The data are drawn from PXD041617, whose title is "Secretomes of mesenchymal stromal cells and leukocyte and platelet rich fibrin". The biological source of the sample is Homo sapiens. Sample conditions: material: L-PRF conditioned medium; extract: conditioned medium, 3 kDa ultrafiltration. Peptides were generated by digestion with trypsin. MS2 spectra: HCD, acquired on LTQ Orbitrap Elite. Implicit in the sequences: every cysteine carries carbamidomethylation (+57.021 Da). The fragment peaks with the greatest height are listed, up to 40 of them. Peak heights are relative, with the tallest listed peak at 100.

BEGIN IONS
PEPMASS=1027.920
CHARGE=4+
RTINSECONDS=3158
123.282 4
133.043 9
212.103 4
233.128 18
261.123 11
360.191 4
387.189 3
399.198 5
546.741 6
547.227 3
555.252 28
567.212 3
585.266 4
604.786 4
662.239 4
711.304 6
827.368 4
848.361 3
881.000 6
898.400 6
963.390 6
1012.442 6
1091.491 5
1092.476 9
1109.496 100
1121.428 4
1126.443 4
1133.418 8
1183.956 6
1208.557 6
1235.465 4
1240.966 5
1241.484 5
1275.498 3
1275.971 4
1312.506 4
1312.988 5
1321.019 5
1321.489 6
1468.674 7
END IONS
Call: IGDTCDNNQDIDEDGHQNN(-nh3)LDNCPYVPNANQADHDK
Probability: 15%
Other contenders: IGDTCDNNQDIDEDGHQN(-nh3)NLDNCPYVPNANQADHDK, 15%; IGDTCDNNQDIDEDGHQ(-nh3)NNLDNCPYVPNANQADHDK, 10%
Ion assignments for the first candidate:
133.043  immonium C(cam)
212.103  int. PN
233.128  int. PY-CO
261.123  int. PY
360.191  int. PYV
387.189  b4+
399.198  y3+
546.741  y10-NH3++
547.227  b5+
555.252  y10++
585.266  y5+
604.786  y11++
662.239  b6+
827.368  y7+
898.400  y8+
1012.442  y9+
1091.491  y10-H2O+
1092.476  y10-NH3+
1109.496  y10+
1126.443  b20++
1133.418  b10+
1183.956  b21++
1208.557  y11+
1240.966  b22++
1241.484  y32+++
1312.506  b23-NH3++
1321.019  b23++
1468.674  y13+